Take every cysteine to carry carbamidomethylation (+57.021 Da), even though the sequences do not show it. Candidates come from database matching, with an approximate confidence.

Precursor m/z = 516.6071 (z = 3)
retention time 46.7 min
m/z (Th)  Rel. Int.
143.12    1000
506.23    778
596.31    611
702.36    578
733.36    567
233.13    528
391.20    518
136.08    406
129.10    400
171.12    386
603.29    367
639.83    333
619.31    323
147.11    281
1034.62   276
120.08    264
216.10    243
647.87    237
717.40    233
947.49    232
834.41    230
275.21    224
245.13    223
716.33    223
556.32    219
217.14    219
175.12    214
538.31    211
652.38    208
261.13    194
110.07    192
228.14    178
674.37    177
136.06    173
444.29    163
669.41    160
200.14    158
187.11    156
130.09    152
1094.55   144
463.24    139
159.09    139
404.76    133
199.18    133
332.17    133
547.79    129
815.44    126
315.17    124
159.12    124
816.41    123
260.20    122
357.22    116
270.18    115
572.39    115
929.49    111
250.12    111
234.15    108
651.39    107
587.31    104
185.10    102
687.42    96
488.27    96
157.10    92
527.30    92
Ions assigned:
mz,ion
175.12,y1
391.20,y3
506.23,y4
619.31,y5
733.36,y6
357.22,b3
603.29,b5
702.36,b6
815.44,b7
929.49,b8
716.33,y6-NH3
ID: KEVMDVLNIDSER - probable
PTMs: none | Formula: C64H110N18O24S | Theoretical neutral mass: 1546.7661 Da | Precursor error: +21.5 ppm | Intensity explained: 26% | Source protein: Nitroreductase family protein (ydgI, A0A1D2KAH3) | Precursor neutral mass: 1546.799 Da | Order not shown by the fragments: K1-V3, M4-D5, S11-E12
Further peaks fit a co-eluting peptide: GLVSPFICFHDKK (3+, m/z 516.61): y1 147.11, b2 171.12, b3 270.18, y2 275.21, y4 527.30, y5 674.37, y6 834.41, y7 947.49, y8 1094.55

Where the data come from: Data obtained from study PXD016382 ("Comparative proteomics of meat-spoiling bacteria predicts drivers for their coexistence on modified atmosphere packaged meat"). Experimental condition: material: bacterial cells; medium: meat simulation medium; time: exponential growth phase. Digestion enzyme: trypsin. Recorded with HCD fragmentation (instrument: Q Exactive HF-X).